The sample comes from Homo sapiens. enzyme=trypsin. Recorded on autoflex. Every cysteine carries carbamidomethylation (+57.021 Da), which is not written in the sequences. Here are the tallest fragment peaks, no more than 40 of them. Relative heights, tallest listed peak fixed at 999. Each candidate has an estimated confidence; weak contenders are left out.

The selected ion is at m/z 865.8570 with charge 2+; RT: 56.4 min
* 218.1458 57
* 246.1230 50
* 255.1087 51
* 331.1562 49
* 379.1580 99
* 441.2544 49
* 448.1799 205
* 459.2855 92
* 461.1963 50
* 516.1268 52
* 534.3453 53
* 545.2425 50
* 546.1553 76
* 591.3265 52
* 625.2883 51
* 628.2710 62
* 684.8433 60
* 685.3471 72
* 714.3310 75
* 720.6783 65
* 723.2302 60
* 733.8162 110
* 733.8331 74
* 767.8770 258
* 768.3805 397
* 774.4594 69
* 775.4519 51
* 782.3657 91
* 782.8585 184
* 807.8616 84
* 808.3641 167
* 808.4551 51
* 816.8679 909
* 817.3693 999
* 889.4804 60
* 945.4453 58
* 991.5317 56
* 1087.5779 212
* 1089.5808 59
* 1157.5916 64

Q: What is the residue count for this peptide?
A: Residue count: 15.

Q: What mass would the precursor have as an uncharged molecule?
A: Take the m/z, subtract 1.00728, multiply what remains by 2, and you get 1729.699 Da.

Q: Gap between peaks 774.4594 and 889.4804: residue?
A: Peak-to-peak difference 115.0210; matches aspartate (D), residue mass 115.0269.

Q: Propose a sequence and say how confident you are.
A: S[+79.9663]PPDS[+79.9663]PTDALMQLAK
Confidence: 99%
Competing matches: none

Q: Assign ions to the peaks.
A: 218.1458 -> y2 | 459.2855 -> y4 | 774.4594 -> y7 | 889.4804 -> y8 | 1087.5779 -> y10 | 733.8331 -> y13++ | 782.3657 -> y14++ | 684.8433 -> y13-H3PO4++ | 379.1580 -> b4-H3PO4 | 546.1553 -> b5-H3PO4 | 816.8679 -> prec-H3PO4++ | 685.3471 -> y13-H3PO4++ isotope | 817.3693 -> prec-H3PO4++ isotope

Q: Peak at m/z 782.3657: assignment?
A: The ion at m/z 782.3657 is y14++, corresponding to the last 14 residues (PPDSPTDALMQLAK), charge 2+.

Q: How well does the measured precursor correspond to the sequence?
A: Calculated m/z 865.8590 implies an error of -2.4 ppm.

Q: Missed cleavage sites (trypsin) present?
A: Missed sites: 0.

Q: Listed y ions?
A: y2, y4, y7, y8, y10, y13 and y14.